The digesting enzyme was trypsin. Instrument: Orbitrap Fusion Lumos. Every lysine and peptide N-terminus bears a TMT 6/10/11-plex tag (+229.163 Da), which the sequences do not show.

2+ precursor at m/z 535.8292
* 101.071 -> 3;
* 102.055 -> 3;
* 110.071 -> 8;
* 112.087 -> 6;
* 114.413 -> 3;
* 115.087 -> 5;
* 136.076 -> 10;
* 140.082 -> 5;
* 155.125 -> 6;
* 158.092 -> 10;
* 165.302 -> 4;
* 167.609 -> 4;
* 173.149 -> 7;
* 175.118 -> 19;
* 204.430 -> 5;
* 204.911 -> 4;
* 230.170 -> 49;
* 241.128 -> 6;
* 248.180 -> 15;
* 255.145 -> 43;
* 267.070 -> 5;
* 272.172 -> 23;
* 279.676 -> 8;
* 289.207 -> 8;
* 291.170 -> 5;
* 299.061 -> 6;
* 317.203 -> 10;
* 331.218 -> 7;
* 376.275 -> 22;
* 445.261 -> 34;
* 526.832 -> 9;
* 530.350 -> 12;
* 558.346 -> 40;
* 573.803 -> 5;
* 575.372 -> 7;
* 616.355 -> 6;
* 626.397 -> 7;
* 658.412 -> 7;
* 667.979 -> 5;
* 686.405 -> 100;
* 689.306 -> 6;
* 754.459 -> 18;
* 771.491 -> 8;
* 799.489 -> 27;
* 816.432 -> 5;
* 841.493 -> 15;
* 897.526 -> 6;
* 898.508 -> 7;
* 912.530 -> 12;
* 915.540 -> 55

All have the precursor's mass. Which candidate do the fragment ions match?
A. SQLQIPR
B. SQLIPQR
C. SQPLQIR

The peptide is SQLQIPR (A). b and y ions that find a matching peak: 9 for A, 6 for B and 5 for C.

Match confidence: 98%
Peak assignments:
101.071	immonium Q
112.087	immonium R-NH3
158.092	y1-NH3
175.118	y1
230.170	whole tag
255.145	y2-NH3
272.172	y2
289.207	a1
317.203	b1
445.261	b2
526.832	p-H2O 2+
530.350	a3
558.346	b3
626.397	y5
658.412	a4
686.405	b4
754.459	y6
771.491	a5
799.489	b5